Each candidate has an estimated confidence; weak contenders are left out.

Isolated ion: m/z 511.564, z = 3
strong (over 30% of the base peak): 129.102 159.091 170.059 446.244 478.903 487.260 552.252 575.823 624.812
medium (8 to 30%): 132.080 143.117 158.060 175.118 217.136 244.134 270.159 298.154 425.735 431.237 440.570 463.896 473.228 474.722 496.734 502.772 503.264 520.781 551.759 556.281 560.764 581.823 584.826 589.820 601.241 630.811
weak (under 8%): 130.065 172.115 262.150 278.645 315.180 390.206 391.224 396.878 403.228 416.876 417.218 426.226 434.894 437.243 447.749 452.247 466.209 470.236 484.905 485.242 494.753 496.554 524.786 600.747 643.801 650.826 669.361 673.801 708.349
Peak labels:
imm. W 159.091
y1 175.118
y4 2+ 244.134
y2 262.150
y5-H3PO4 2+ 278.645
b2-NH3 298.154
b2 315.180
y3 390.206
b6-H3PO4 2+ 391.224
y4-NH3 470.236
b7-H3PO4 2+ 474.722
precursor-H3PO4 3+ 478.903
y4 487.260
y8-H3PO4 2+ 496.734
y5-H3PO4 556.281
y9-H3PO4 2+ 560.764
y9-H2O 2+ 600.747
y9-NH3 2+ 601.241
y10-H3PO4 2+ 624.812
y6-H3PO4 669.361
y10 2+ 673.801
Likeliest peptide: WKQRS(+79.97)LS(+79.97)PQSR
How sure: near certain, 99%
Could also be: none
Calculated monoisotopic mass: 1531.6698 Da | Share of listed intensity explained: 41% | Protein: BCLAF1 and THRAP3 family member 3 (Bclaf3, A2AG58) | Position in protein: 11-21 | Taxon: Mus musculus

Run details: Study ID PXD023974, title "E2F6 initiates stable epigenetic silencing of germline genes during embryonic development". The sample was sourced from Mus musculus. Measurements were performed with Q Exactive Plus as the instrument.